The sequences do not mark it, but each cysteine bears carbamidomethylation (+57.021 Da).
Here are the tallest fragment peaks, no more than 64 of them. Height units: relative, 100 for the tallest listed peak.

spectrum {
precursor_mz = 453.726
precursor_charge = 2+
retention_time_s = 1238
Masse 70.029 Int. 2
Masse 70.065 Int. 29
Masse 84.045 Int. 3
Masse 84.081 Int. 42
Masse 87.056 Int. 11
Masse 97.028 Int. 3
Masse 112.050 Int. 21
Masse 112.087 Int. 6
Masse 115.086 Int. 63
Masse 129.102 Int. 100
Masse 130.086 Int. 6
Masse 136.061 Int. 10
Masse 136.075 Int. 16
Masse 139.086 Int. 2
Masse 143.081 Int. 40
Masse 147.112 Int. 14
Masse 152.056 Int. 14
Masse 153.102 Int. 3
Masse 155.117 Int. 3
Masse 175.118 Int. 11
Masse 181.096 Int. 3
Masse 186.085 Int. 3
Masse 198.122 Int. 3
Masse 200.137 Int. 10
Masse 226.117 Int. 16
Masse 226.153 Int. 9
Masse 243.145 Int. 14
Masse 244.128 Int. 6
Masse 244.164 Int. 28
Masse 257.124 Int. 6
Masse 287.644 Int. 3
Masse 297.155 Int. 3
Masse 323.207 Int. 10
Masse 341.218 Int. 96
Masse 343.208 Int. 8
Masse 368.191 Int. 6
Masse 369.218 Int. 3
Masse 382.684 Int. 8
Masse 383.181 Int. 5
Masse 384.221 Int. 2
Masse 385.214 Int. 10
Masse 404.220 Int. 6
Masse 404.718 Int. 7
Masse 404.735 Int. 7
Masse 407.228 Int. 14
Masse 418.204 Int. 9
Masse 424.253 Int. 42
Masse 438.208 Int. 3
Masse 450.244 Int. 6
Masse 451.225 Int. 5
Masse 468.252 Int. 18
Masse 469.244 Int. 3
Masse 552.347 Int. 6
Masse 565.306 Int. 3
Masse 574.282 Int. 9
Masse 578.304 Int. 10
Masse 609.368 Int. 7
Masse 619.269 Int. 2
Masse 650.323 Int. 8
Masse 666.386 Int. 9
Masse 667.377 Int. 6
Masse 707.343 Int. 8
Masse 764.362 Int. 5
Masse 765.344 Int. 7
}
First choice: AANKT(+79.97)PPK, confident, 99%
Modifications: phosphorylation on T5
Chemical formula: C36H64N11O14P
Calculated monoisotopic mass: 905.4372 Da
Intensity explained: 71%
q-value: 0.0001
Species: Rattus norvegicus
Residues whose order the peaks leave open: none
Peak annotations: 147.112 = y1 | 244.164 = y2 | 341.218 = y3 | 650.323 = y5 | 764.362 = y6 | 382.684 = y6++ | 418.204 = y7++ | 143.081 = b2 | 257.124 = b3 | 385.214 = b4 | 129.102 = y1-H2O | 130.086 = y1-NH3 | 226.153 = y2-H2O | 323.207 = y3-H2O | 424.253 = y4-H3PO4 | 552.347 = y5-H3PO4 | 666.386 = y6-H3PO4 | 369.218 = y7-H3PO4++ | 368.191 = b4-NH3 | 468.252 = b5-H3PO4 | 565.306 = b6-H3PO4 | 115.086 = a2 | 404.735 = p-H3PO4++ | 186.085 = AN internal | 243.145 = NK internal | 70.065 = Imm-P | 84.081 = Imm-K-NH3 | 87.056 = Imm-N

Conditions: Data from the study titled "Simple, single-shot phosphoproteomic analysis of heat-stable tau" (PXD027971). The study covers Macaca mulatta and Rattus norvegicus. The sample was digested using trypsin. Spectra from Q Exactive.